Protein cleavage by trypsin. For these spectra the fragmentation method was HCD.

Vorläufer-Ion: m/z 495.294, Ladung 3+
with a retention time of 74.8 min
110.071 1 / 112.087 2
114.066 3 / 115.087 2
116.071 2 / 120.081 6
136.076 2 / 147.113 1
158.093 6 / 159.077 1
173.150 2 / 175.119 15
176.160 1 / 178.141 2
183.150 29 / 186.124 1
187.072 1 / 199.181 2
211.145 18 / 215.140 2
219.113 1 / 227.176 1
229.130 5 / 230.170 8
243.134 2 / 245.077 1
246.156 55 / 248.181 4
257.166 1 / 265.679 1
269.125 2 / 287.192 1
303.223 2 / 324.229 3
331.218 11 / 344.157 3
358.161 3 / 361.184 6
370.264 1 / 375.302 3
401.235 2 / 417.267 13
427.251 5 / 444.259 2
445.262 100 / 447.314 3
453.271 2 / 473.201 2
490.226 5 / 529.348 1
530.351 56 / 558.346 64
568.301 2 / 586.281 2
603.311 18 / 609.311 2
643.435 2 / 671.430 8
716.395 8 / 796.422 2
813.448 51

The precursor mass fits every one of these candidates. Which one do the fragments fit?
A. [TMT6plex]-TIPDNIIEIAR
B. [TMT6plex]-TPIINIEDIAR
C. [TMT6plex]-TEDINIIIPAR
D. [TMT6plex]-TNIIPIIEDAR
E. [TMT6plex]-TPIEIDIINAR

Answer: D
Matched ions (b and y): 3 for A, 5 for B, 3 for C, 11 for D and 3 for E.

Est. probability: 0.99
Annotation: imm R-17 (112.087), y1-17 (158.093), internal DA-28 (159.077), y1 (175.119), internal IP-28 (183.150), internal DA (187.072), internal II-28 (199.181), internal IP (211.145), internal IE-28 (215.140), internal II (227.176), y2-17 (229.130), tag ion (230.170), internal IE (243.134), internal ED (245.077), y2 (246.156), a1 (303.223), internal IIP (324.229), b1 (331.218), y3-17 (344.157), internal IED (358.161), y3 (361.184), a2 (417.267), b2-18 (427.251), b2 (445.262), internal PIIE (453.271), y4-17 (473.201), y4 (490.226), a3 (530.351), b3 (558.346), internal PIIED (568.301), y5-17 (586.281), y5 (603.311), a4 (643.435), b4 (671.430), y6 (716.395), y7-17 (796.422), y7 (813.448)